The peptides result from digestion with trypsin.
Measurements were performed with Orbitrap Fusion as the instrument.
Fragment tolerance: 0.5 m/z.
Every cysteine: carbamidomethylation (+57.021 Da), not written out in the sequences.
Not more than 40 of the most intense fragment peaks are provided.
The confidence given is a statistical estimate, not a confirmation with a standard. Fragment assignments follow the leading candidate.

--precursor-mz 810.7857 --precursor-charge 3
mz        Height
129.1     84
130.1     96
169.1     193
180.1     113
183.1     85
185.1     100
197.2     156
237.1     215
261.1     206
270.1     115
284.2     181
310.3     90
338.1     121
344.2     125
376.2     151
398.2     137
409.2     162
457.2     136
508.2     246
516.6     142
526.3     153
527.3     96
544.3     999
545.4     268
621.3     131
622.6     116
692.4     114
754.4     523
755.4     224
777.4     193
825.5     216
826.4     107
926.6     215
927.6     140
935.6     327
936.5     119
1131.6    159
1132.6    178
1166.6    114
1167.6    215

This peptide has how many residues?
Residue count: 24.

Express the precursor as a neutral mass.
2429.335 Da, from (m/z − 1.00728) × 3.

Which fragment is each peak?
129.1 -> y1-H2O, 130.1 -> y1-NH3, 237.1 -> b2, 338.1 -> b3, 376.2 -> y3, 409.2 -> b4, 526.3 -> y5-H2O, 544.3 -> y5, 545.4 -> y5 13C, 621.3 -> b6, 692.4 -> b7, 754.4 -> y7, 755.4 -> y7 13C, 825.5 -> y8, 826.4 -> y8 13C, 926.6 -> y9, 927.6 -> y9 13C, 935.6 -> b10, 936.5 -> b10 13C, 1131.6 -> b12, 1166.6 -> y23++

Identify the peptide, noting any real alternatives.
VHTAVLAGADPVIM[Oxidation]LTAPIPATQK
Assignment confidence: 0.99
Alternatives: nothing close